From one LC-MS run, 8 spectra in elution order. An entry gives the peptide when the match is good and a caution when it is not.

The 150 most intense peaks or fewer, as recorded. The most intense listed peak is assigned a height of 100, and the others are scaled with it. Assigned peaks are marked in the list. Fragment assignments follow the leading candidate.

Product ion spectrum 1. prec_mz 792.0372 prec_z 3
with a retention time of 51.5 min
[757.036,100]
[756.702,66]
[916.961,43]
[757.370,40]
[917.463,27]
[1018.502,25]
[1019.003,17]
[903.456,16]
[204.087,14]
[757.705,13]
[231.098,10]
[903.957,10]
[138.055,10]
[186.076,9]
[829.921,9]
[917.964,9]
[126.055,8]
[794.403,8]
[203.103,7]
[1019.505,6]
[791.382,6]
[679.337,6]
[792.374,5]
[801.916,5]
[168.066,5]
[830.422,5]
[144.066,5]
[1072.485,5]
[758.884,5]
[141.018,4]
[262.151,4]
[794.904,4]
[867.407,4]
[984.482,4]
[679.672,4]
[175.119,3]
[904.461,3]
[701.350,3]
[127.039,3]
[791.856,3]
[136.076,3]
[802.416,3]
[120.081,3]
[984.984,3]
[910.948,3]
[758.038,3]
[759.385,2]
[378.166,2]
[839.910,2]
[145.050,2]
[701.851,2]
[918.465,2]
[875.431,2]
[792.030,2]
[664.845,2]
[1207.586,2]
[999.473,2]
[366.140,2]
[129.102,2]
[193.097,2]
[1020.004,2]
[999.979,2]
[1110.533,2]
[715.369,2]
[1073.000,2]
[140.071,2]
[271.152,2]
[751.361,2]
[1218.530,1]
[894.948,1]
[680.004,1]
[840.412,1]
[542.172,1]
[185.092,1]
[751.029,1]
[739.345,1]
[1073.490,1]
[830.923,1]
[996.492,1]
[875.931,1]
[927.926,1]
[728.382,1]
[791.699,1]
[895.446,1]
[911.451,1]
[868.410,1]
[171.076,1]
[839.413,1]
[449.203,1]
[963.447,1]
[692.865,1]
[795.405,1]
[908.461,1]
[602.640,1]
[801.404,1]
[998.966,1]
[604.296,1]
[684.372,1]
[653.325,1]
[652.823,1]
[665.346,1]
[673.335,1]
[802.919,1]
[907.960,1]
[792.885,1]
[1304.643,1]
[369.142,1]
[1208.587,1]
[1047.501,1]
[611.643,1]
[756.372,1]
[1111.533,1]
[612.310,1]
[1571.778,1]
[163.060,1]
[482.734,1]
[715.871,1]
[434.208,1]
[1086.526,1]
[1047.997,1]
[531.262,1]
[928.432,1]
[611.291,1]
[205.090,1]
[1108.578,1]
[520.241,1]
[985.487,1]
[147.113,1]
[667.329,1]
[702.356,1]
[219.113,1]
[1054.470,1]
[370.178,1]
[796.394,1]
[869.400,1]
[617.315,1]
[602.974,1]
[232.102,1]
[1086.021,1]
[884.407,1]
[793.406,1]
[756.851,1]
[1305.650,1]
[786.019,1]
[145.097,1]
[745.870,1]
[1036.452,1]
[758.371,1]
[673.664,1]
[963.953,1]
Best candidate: unidentified

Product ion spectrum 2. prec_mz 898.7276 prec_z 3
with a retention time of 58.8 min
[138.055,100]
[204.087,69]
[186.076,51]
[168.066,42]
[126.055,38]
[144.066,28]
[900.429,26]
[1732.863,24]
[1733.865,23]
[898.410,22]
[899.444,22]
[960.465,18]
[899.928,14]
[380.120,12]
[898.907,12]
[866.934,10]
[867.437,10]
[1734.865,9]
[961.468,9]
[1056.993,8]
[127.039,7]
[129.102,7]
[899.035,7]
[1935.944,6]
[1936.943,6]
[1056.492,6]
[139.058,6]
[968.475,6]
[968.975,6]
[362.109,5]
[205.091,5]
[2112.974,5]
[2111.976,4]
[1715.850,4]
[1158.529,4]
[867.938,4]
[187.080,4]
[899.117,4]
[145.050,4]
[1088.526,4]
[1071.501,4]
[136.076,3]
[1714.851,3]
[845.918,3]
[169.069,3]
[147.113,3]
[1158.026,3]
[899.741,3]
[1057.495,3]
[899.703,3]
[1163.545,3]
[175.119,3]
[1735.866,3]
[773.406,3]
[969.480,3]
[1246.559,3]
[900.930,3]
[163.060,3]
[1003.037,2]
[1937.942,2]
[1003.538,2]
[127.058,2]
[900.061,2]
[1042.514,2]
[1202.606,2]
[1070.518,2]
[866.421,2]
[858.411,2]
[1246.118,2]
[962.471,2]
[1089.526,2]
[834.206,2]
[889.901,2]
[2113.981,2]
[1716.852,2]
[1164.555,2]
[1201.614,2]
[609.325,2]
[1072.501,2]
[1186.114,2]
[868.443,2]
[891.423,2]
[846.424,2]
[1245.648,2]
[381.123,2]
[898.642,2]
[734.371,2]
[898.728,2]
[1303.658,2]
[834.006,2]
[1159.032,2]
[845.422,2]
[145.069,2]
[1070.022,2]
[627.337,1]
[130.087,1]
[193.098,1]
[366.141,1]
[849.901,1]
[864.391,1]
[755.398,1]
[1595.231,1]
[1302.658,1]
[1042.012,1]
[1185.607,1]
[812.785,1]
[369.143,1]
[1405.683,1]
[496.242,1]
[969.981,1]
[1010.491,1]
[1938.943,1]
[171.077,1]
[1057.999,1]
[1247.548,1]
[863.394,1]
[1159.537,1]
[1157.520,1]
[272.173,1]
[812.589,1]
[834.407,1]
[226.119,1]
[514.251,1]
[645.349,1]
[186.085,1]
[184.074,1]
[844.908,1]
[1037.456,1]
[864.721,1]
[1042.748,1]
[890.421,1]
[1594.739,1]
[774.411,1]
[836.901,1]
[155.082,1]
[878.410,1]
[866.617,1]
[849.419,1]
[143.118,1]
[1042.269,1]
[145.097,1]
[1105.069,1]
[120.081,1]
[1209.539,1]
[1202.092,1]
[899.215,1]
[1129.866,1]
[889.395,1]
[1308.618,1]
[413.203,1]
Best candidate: no peptide assigned

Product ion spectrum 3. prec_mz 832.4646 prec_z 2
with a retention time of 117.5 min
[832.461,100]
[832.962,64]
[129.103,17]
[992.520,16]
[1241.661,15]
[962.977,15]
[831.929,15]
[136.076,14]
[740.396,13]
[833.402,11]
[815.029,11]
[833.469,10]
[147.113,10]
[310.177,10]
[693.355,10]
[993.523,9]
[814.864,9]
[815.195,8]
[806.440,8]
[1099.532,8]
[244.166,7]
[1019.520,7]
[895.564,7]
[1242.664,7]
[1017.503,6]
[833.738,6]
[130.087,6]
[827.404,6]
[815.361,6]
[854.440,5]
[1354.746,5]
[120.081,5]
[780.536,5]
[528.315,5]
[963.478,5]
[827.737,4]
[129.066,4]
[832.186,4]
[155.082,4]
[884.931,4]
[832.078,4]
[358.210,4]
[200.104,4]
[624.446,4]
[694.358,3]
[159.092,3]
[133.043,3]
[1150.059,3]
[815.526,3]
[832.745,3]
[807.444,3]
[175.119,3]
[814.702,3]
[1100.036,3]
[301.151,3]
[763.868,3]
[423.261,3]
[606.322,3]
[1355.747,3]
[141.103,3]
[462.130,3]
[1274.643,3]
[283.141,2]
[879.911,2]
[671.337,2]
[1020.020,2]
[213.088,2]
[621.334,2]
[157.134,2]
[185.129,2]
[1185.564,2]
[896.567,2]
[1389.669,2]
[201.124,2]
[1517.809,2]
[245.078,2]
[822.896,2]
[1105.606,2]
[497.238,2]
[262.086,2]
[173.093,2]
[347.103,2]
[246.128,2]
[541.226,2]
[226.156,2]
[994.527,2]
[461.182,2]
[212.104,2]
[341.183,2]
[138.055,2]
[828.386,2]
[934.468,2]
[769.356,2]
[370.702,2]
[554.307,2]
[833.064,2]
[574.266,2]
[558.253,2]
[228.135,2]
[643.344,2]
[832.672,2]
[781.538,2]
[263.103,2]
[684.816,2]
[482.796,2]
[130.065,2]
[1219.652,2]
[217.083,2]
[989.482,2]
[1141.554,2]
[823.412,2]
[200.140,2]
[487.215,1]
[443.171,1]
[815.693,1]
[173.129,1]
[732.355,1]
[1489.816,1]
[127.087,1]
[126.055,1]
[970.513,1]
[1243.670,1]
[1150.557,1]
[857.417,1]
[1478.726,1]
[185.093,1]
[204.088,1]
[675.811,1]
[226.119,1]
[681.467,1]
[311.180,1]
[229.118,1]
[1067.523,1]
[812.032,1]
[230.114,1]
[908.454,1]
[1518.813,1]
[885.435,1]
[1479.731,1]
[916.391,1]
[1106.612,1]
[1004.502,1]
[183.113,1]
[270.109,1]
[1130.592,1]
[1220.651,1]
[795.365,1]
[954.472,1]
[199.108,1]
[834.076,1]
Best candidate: none found
Part of the spectrum fits: AGATC(+57.02)IGVIEHDGSIYNPDGINPK [z=3] - b2 129.07, y1 147.11, b3 200.10, y2 244.17, b4 301.15, y3 358.21, b5 461.18, y5 528.32, b6 574.27, y6 643.34, y7 740.40, y8 854.44, y9 1017.50, y10 1130.59, y12 1274.64, y13 1389.67

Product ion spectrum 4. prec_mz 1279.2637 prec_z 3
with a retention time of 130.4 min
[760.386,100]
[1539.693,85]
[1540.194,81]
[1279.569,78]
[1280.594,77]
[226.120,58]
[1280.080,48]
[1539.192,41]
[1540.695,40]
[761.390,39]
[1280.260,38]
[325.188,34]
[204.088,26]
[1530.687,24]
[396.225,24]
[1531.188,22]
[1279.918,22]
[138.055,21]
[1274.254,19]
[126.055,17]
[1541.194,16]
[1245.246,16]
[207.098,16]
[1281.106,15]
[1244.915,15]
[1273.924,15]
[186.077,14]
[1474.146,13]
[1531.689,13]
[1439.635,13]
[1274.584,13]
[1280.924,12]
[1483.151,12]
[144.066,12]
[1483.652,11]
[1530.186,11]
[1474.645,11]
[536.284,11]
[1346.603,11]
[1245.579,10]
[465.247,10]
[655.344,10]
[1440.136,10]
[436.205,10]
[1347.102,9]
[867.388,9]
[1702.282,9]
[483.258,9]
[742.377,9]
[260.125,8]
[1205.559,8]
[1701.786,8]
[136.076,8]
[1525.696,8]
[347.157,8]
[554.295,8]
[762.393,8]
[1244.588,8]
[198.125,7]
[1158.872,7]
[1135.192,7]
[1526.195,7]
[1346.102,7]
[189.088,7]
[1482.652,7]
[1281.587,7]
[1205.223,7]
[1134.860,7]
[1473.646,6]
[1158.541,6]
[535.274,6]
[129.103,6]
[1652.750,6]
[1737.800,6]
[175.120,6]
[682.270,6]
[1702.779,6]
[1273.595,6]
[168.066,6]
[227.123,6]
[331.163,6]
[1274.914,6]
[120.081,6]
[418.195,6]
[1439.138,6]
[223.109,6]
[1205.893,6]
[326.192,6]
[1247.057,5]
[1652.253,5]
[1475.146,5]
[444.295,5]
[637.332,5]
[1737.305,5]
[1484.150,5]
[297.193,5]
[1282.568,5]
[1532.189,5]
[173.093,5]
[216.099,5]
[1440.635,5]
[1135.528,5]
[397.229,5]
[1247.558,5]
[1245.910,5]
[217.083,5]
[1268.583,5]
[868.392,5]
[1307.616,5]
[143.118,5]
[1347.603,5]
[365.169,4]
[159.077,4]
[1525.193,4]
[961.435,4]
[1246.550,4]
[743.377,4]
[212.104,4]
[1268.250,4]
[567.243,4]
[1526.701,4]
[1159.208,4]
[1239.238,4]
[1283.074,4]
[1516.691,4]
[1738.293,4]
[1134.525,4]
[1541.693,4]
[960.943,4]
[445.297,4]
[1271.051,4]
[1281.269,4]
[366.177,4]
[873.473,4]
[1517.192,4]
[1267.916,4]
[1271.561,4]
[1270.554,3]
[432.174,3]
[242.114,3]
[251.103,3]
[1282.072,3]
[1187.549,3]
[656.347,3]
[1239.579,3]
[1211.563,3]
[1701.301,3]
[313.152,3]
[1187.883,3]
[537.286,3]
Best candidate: no reliable match

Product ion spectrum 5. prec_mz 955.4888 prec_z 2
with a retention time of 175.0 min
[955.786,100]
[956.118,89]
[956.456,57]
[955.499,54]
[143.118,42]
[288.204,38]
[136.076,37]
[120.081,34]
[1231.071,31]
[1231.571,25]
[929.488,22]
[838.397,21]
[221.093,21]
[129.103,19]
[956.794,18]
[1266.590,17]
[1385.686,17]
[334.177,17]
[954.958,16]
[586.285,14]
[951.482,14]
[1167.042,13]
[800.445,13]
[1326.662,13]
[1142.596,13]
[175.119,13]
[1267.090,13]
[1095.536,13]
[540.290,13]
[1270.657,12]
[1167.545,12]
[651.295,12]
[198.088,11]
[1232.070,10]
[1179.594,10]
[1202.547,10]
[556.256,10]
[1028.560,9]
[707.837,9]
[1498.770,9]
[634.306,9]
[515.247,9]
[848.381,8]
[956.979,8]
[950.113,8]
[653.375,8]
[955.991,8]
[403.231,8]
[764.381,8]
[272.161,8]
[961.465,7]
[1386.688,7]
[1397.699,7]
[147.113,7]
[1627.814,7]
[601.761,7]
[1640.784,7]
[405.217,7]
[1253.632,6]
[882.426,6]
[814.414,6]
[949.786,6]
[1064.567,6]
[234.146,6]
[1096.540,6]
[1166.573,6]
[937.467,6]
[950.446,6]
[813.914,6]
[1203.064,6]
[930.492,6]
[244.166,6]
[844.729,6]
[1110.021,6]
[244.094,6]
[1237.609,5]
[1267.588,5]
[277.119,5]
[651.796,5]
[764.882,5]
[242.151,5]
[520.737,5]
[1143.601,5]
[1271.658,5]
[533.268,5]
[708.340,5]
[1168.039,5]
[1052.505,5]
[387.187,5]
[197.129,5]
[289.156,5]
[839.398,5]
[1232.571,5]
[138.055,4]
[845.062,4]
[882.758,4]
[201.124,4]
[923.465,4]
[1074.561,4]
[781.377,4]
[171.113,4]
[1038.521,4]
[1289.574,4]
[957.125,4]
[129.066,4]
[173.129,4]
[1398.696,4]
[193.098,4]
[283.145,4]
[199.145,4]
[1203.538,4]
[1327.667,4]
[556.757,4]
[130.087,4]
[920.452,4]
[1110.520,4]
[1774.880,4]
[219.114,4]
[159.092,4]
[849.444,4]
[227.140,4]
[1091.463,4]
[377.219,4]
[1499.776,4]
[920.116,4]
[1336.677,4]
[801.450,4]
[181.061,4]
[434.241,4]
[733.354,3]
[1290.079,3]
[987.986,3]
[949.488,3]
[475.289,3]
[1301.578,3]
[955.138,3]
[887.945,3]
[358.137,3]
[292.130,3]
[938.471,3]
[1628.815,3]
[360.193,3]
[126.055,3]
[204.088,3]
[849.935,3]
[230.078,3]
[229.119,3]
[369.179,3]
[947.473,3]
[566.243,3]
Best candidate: no confident match
Part of the spectrum fits: YGLAGANDEEAFEIDQNVEFLHDIR [z=3] - y1 175.12, b2 221.09, y2 288.20, b3 334.18, y3 403.23, b6 533.27, y4 540.29, y5 653.38, y6 800.45, y7 929.49, b11 1091.46, y9 1142.60, y10 1270.66, y11 1385.69, y12 1498.77, y13 1627.81, y14 1774.88

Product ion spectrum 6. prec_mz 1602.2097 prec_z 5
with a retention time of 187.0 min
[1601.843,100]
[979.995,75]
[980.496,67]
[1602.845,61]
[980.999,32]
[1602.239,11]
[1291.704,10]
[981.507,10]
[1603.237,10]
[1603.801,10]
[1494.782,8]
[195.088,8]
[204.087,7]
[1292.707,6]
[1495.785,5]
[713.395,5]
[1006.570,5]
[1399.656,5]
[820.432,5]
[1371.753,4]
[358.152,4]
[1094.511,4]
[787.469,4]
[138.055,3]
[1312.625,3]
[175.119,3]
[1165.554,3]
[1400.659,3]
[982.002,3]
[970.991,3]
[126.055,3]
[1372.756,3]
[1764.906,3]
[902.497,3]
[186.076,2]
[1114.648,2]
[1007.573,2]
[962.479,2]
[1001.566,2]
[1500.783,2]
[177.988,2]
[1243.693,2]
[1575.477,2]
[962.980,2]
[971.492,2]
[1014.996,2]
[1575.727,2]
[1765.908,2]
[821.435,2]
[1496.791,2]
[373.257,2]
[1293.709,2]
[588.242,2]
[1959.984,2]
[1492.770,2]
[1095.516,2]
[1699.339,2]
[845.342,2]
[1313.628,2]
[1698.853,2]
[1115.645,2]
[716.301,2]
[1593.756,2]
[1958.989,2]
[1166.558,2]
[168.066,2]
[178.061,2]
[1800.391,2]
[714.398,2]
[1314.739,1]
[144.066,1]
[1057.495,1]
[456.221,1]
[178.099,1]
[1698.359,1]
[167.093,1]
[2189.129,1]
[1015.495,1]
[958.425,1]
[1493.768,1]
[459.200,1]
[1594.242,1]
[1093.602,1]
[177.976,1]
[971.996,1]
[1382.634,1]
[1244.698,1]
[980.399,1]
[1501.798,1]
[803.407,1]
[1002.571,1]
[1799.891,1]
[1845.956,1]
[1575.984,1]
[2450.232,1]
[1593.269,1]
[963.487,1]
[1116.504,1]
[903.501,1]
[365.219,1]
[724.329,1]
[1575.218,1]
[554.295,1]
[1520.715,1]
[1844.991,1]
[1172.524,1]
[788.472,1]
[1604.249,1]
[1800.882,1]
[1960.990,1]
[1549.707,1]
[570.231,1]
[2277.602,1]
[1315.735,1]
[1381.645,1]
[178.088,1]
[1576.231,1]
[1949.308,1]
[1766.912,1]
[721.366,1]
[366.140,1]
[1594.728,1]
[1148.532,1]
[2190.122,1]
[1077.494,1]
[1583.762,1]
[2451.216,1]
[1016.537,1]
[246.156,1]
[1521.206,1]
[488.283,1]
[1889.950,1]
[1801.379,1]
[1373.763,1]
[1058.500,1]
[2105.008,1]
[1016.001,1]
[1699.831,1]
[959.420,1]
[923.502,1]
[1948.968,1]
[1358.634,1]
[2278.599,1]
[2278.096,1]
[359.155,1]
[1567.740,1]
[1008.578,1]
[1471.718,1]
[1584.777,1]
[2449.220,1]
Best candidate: unassigned

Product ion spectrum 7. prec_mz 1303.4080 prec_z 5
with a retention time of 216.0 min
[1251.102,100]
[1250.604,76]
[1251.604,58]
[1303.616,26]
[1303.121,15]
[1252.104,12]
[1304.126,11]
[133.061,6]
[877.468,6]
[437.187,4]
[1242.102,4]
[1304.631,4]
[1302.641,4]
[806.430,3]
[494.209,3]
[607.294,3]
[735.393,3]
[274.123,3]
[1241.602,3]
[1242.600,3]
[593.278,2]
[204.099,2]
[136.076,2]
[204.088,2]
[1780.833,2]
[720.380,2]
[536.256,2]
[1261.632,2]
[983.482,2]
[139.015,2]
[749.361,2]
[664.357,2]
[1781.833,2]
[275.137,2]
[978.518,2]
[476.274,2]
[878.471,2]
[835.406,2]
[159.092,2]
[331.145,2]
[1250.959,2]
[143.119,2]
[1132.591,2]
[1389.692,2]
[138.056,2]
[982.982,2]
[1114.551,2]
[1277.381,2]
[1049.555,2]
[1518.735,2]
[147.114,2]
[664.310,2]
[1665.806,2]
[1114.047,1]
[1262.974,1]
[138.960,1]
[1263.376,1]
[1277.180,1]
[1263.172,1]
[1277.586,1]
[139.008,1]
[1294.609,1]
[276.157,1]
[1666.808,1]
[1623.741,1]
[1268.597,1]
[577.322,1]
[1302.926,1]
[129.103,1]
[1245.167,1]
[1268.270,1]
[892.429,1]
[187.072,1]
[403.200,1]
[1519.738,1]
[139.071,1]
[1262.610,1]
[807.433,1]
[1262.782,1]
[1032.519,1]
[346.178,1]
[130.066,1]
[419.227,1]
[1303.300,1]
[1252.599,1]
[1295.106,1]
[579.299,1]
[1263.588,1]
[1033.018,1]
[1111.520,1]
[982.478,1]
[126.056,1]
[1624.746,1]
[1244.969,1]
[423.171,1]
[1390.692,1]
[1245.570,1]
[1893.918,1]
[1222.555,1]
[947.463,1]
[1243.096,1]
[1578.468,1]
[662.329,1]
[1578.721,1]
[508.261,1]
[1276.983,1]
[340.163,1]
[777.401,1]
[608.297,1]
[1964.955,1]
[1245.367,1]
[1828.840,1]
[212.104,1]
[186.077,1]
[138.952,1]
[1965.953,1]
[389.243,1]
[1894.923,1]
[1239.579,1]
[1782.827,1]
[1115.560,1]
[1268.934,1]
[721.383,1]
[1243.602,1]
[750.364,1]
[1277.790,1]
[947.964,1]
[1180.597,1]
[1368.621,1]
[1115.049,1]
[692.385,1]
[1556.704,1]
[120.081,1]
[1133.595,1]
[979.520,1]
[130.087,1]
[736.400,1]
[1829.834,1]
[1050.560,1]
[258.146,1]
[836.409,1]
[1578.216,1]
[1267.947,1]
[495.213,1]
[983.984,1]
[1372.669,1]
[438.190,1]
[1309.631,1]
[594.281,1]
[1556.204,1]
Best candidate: no confident match
Part of the spectrum fits: LC(+57.02)YVALDFEQEMQTAAASTSLEK [z=2] - y1 147.11, b2 274.12, y2 276.16, y3 389.24, b3 437.19, y4 476.27, b4 536.26, y5 577.32, b5 607.29, b6 720.38, y7 735.39, y8 806.43, b7 835.41, y9 877.47, b9 1111.52, b10 1239.58, b11 1368.62

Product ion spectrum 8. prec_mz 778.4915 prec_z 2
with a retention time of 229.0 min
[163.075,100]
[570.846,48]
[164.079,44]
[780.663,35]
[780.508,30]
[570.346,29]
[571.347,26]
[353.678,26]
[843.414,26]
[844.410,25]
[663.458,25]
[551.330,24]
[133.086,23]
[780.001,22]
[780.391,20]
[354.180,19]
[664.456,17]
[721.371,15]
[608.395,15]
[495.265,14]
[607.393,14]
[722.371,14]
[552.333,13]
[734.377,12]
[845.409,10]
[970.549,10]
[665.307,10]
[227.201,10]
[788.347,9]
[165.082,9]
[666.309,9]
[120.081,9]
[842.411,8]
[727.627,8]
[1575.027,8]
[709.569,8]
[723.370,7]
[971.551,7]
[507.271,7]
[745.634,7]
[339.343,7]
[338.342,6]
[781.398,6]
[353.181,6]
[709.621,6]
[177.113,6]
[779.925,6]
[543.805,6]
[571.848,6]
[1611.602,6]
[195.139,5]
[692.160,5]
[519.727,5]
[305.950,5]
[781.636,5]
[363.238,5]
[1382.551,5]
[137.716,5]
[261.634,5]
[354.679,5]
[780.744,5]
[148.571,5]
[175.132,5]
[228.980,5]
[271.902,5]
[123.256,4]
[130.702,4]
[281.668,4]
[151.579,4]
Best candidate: not identified

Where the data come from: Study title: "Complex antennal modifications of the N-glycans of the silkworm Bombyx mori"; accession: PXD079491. Organism: Bombyx mori. The study characterises the N-glycome and N-glycoproteome of the silkworm Bombyx mori larvae and pupae, including virus-susceptible and virus-resistant strains, and finds glucuronylated and phosphorylcholine-modified glycans. The deposited run is a HILIC-enriched tryptic glycopeptide sample used to identify which proteins carry these glycans. Sample conditions: extract: HILIC glycopeptide enrichment, trypsin in-solution digest. The digesting enzyme was trypsin. Instrument used: Q Exactive HF. Fragmentation used: HCD.